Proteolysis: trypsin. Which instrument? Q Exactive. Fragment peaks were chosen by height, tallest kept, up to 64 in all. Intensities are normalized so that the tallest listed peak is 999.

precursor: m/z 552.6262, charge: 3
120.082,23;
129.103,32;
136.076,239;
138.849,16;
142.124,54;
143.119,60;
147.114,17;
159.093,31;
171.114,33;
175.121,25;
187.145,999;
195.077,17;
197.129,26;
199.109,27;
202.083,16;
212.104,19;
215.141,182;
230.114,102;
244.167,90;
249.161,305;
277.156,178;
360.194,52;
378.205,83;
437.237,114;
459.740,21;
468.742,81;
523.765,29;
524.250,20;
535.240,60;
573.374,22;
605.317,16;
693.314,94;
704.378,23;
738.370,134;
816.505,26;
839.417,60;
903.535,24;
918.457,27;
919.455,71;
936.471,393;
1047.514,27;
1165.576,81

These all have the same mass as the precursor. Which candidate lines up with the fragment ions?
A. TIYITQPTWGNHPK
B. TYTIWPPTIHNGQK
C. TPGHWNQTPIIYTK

Candidate A.

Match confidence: near certain
Interpreted peaks: 147.114 y1 +K; 244.167 y2 +P; 738.370 y6; 839.417 y7 +T; 936.471 y8 +P; 468.742 y8++; 1165.576 y10 +TQ; 215.141 b2 +TI; 378.205 b3 +Y; 129.103 y1-H2O; 918.457 y8-H2O; 919.455 y8-NH3; 459.740 y8-H2O++; 1047.514 y9-NH3; 523.765 y9-H2O++; 524.250 y9-NH3++; 197.129 b2-H2O; 360.194 b3-H2O; 187.145 a2; 171.114 internal PT-CO; 199.109 internal PT; 212.104 internal TQ-H2O; 230.114 internal TQ; 249.161 internal IY-CO; 277.156 internal IY; 693.314 internal PTWGNH; 136.076 imm Y; 159.093 imm W